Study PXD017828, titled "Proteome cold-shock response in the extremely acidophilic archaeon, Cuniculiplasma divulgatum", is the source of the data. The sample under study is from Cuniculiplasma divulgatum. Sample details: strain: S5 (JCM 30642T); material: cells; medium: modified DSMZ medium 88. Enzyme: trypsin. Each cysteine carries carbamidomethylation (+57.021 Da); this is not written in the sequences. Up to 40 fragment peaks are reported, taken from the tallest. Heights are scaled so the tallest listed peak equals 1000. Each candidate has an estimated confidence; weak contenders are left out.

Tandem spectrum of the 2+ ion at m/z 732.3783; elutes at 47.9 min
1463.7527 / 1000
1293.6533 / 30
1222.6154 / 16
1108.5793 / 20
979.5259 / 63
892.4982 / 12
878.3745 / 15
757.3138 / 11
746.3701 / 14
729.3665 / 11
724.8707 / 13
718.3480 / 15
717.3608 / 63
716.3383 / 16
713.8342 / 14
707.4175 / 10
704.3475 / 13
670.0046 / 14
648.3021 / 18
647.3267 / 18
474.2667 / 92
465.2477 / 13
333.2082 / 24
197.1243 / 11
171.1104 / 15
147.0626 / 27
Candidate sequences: {"AVANESNANFISVK": 0.90}
Mods: none; Chemical formula: C63H102N18O22; Calculated monoisotopic mass: 1462.7416 Da; Precursor error: +0.3 ppm; Order taken from the database: A1-V2, N7-A8, N9-I11, S12-K14
Fragment annotation: 171.11 [b2]; 333.21 [y3]; 647.33 [y12 2+]; 707.42 [y6]; 892.50 [y8]; 979.53 [y9]; 1108.58 [y10]; 1222.62 [y11]; 1293.65 [y12]; 1463.75 [precursor]